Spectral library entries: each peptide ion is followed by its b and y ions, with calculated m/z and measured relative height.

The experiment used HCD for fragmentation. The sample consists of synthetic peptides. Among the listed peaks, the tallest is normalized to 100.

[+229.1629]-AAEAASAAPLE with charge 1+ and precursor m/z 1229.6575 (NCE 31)
261.145 = 1 y2
301.207 = 8 b1
358.197 = 10 y3
372.244 = 9 b2
429.234 = 3 y4
501.287 = 24 b3
572.324 = 33 b4
643.361 = 42 b5
730.393 = 45 b6
801.430 = 76 b7
872.468 = 100 b8
969.520 = 2 b9
1082.604 = 5 b10

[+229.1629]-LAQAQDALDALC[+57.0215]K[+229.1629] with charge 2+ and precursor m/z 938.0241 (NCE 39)
343.254 = 100 b1
376.276 = 62 y1
414.291 = 75 b2
536.306 = 71 y2
542.350 = 83 b3
613.387 = 40 b4
649.390 = 31 y3
720.428 = 94 y4
741.446 = 22 b5
835.455 = 31 y5
856.473 = 75 b6
927.510 = 28 b7
948.539 = 18 y6
1019.576 = 39 y7
1040.594 = 12 b8
1134.603 = 18 y8
1155.621 = 53 b9
1226.658 = 17 b10
1262.661 = 8 y9
1333.698 = 20 y10
1339.742 = 7 b11
1461.757 = 6 y11
1499.773 = 3 b12
1532.794 = 11 y12

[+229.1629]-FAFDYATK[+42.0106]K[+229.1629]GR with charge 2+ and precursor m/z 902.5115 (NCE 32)
175.119 = 16 y1
232.140 = 8 y2
377.239 = 54 b1
448.276 = 50 b2
547.830 = 61 y7 2+
589.398 = 9 y3
595.344 = 21 b3
678.877 = 5 y9 2+
710.371 = 100 b4
714.396 = 11 y10 2+
759.504 = 8 y4
786.945 = 9 b9 2+
815.456 = 10 b10 2+
860.552 = 10 y5
873.434 = 16 b5
931.589 = 15 y6
944.472 = 10 b6
1045.519 = 5 b7
1094.652 = 75 y7
1209.679 = 20 y8
1215.625 = 4 b8
1356.747 = 24 y9
1427.784 = 28 y10
1629.904 = 9 b10

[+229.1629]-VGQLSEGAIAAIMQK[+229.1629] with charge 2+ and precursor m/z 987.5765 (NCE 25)
329.239 = 56 b1
376.276 = 100 y1
386.260 = 17 b2
504.334 = 41 y2
514.319 = 45 b3
627.403 = 71 b4
635.375 = 80 y3
714.435 = 22 b5
748.459 = 41 y4
819.496 = 56 y5
843.477 = 66 b6
890.533 = 70 y6
971.536 = 36 b8
1003.617 = 35 y7
1084.620 = 72 b9
1131.676 = 62 y9
1155.657 = 46 b10
1226.694 = 34 b11
1260.718 = 21 y10
1339.778 = 48 b12
1347.750 = 76 y11
1460.834 = 23 y12
1470.819 = 24 b13
1598.877 = 34 b14
1645.914 = 45 y14

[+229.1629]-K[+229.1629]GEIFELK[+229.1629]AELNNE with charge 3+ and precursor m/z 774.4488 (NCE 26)
262.103 = 33 y2
376.146 = 33 y3
387.250 = 50 b3 2+
443.792 = 33 b4 2+
489.230 = 33 y4
517.326 = 33 b5 2+
581.847 = 67 b6 2+
638.389 = 33 b7 2+
817.018 = 100 b8 2+
852.537 = 50 b9 2+
917.058 = 83 b10 2+
973.600 = 50 b11 2+
1030.622 = 33 b12 2+
1046.568 = 17 y7

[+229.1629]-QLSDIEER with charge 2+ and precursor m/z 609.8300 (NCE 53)
175.119 = 100 y1
304.162 = 48 y2
358.229 = 49 b1
433.204 = 3 y3
471.313 = 10 b2
546.288 = 13 y4
558.345 = 6 b3
673.372 = 35 b4
748.347 = 1 y6
786.456 = 1 b5

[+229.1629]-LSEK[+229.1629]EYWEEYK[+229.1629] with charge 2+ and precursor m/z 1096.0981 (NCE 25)
343.254 = 44 b1
376.276 = 89 y1
539.339 = 100 y2
559.329 = 41 b3
668.382 = 55 y3
797.424 = 26 y4
816.937 = 65 y8 2+
826.932 = 26 b9 2+
881.459 = 14 y9 2+
908.464 = 24 b10 2+
916.587 = 24 b4
924.975 = 55 y10 2+
983.504 = 33 y5
1146.567 = 58 y6
1208.693 = 45 b6
1275.609 = 26 y7
1394.772 = 21 b7
1652.857 = 48 b9
1815.921 = 20 b10

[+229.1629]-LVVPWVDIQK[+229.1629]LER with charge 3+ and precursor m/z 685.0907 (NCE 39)
175.119 = 36 y1
304.162 = 3 y2
343.254 = 56 b1
387.755 = 2 y4 2+
417.246 = 4 y3
442.323 = 91 b2
451.785 = 3 y5 2+
508.327 = 66 y6 2+
541.391 = 100 b3
565.840 = 3 y7 2+
615.374 = 3 y8 2+
638.444 = 2 b4
708.414 = 5 y9 2+
756.940 = 52 y10 2+
774.503 = 5 y4
806.475 = 11 y11 2+
819.013 = 2 b10 2+
824.523 = 15 b5
856.009 = 4 y12 2+
902.562 = 6 y5
923.592 = 3 b6
940.076 = 5 b12 2+
1015.646 = 15 y6
1038.619 = 17 b7
1130.673 = 16 y7
1151.703 = 2 b8
1229.741 = 11 y8
1415.821 = 7 y9
1512.874 = 40 y10
1611.942 = 2 y11

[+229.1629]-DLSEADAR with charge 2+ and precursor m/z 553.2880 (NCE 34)
175.119 = 8 y1
246.156 = 100 y2
345.197 = 8 b1
432.220 = 4 y4
458.281 = 5 b2
545.313 = 4 b3
648.295 = 2 y6
674.356 = 10 b4
745.393 = 5 b5
761.379 = 6 y7
860.420 = 76 b6
931.457 = 4 b7

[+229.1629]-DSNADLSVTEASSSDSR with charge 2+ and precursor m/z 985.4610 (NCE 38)
175.119 = 14 y1
262.151 = 100 y2
345.197 = 26 b1
377.178 = 3 y3
432.229 = 9 b2
464.210 = 3 y4
546.272 = 17 b3
551.242 = 4 y5
617.309 = 11 b4
638.274 = 5 y6
709.311 = 18 y7
732.336 = 71 b5
838.354 = 5 y8
845.420 = 18 b6
932.452 = 22 b7
939.401 = 10 y9
1031.521 = 9 b8
1038.470 = 5 y10
1125.502 = 11 y11
1132.568 = 5 b9
1238.586 = 28 y12
1261.611 = 6 b10
1332.648 = 4 b11
1353.613 = 6 y13
1419.680 = 1 b12
1424.650 = 4 y14
1538.693 = 3 y15
1625.725 = 8 y16
1708.771 = 4 b15
1795.803 = 2 b16

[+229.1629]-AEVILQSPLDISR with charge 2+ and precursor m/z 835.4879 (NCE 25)
175.119 = 17 y1
262.151 = 9 y2
301.207 = 23 b1
375.235 = 100 y3
430.250 = 43 b2
490.262 = 10 y4
529.318 = 44 b3
642.402 = 58 b4
700.399 = 21 y6
755.486 = 38 b5
787.431 = 31 y7
883.545 = 39 b6
915.489 = 28 y8
970.577 = 28 b7
1028.573 = 21 y9
1141.658 = 26 y10
1240.726 = 12 y11
1295.741 = 29 b10
1369.769 = 11 y12

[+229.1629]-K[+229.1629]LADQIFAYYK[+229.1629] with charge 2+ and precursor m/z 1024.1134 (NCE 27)
376.276 = 41 y1
539.339 = 43 y2
587.428 = 35 b1
637.897 = 10 b7 2+
673.416 = 14 b8 2+
700.512 = 16 b2
702.402 = 24 y3
754.948 = 19 b9 2+
771.549 = 17 b3
773.440 = 18 y4
836.479 = 10 b10 2+
886.576 = 100 b4
920.508 = 21 y5
1014.635 = 18 b5
1127.719 = 20 b6
1161.651 = 68 y7
1274.787 = 12 b7
1345.824 = 15 b8
1347.715 = 12 y9
1460.799 = 17 y10
1508.888 = 14 b9
1671.951 = 8 b10

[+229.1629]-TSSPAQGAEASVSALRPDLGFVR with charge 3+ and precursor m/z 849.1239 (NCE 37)
175.119 = 50 y1
331.218 = 20 b1
418.250 = 20 b2
478.277 = 5 y4
505.282 = 40 b3
591.361 = 100 y5
673.372 = 25 b5
744.420 = 20 y14 2+
801.430 = 25 b6
803.441 = 35 y7
844.460 = 5 y16 2+
858.452 = 15 b7
871.965 = 10 b16 2+
872.971 = 15 y17 2+
929.489 = 15 b8
937.000 = 5 y18 2+
978.005 = 55 b18 2+
1021.045 = 30 y20 2+
1058.532 = 10 b9
1064.561 = 10 y21 2+
1108.077 = 15 y22 2+
1136.592 = 15 b21 2+
1186.126 = 20 b22 2+
1216.601 = 5 b11